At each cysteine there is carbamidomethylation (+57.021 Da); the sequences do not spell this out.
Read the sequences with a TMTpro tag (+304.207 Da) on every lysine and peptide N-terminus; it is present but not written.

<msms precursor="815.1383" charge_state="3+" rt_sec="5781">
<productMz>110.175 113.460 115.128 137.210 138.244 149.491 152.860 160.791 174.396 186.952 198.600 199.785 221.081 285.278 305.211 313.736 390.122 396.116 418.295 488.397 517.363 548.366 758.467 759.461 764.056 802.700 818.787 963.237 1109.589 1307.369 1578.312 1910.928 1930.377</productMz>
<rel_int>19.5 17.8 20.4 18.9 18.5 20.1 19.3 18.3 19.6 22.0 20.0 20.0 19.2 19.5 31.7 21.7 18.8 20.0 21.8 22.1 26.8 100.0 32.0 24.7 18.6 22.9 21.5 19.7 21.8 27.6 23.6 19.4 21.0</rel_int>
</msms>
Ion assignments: {"548.366": "y2", "759.461": "y4", "418.295": "b1", "517.363": "b2", "758.467": "b9-H3PO4²⁺"}
Top candidate: LVAGKS[Phospho]QIQAPNPK
Probability correct: 90%
Alternatives: none
Formula: C88[13C]21H187N22[15N]6O31P | Calculated mass: 2442.4181 Da | Error: -10.2 ppm | Matched intensity: 26% | Backbone bonds with an ion: 4 of 13 | Protein: Semenogelin-1 (SEMG1, P04279) | Residues whose order the peaks leave open: A3-A10, P11-N12, P13-K14

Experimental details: This one is from Homo sapiens. Obese participants were followed before and 3 and 6 months after bariatric surgery, and compared with normal-weight controls. Sperm and seminal fluid proteomes and phosphoproteomes were measured with TMT labelling. Protease used: trypsin. Spectra were acquired by HCD fragmentation; the instrument was Q Exactive.